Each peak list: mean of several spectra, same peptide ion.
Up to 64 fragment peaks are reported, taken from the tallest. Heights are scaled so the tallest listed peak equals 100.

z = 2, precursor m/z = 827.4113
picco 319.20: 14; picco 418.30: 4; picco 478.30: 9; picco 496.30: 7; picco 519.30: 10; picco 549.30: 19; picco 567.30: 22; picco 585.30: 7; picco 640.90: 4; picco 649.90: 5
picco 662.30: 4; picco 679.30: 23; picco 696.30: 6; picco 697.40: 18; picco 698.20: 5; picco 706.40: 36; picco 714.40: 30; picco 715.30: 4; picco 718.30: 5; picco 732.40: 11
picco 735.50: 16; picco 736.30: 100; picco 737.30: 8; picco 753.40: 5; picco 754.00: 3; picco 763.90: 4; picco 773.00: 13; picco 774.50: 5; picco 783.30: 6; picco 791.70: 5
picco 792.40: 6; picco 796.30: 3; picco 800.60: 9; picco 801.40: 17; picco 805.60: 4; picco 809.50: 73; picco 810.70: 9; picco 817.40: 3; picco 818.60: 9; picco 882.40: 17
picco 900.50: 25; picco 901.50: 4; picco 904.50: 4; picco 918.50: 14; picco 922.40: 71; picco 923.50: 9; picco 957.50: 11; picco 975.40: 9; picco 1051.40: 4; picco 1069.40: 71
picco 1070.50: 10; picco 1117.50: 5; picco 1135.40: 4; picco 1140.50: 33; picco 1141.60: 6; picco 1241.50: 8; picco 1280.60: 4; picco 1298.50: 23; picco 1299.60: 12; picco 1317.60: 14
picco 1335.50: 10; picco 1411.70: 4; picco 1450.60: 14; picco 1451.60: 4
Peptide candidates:
1. EILGTAFSVGC(cam)TVDGK, 99%
Molecular formula: C71H116N18O25S
Theoretical neutral mass: 1652.8080 Da
Share of listed intensity explained: 76%
Bonds covered: 11 of 15
Stretches of unproven order: E1-I2, S8-V9, T12-V13, G15-K16
Assigned peaks: 319.20 is y3, 496.30 is b5-H2O, 519.30 is y5, 567.30 is b6-H2O, 585.30 is b6, 640.90 is y13-H2O²⁺, 649.90 is y13²⁺, 662.30 is y6-NH3, 679.30 is y6, 697.40 is y14-H2O²⁺, 706.40 is y14²⁺, 714.40 is b7-H2O, 718.30 is y7-H2O, 732.40 is b7, 736.30 is y7, 737.30 is y7 M+1, 754.00 is y15-H2O²⁺, 801.40 is b8-H2O, 817.40 is y8-H2O, 818.60 is precursor-H2O²⁺, 900.50 is b9-H2O, 901.50 is b9-H2O M+1, 904.50 is y9-H2O, 918.50 is b9, 922.40 is y9, 923.50 is y9 M+1, 957.50 is b10-H2O, 975.40 is b10, 1051.40 is y10-H2O, 1069.40 is y10, 1070.50 is y10 M+1, 1117.50 is b11-H2O, 1135.40 is b11, 1140.50 is y11, 1141.60 is y11 M+1, 1241.50 is y12, 1280.60 is y13-H2O, 1298.50 is y13, 1299.60 is y13 M+1, 1317.60 is b13-H2O, 1335.50 is b13, 1411.70 is y14, 1450.60 is b14, 1451.60 is b14 M+1

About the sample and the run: Species sampled: Schizosaccharomyces pombe. The peptide ions were fragmented by CID. Fragment tolerance: 0.5 m/z.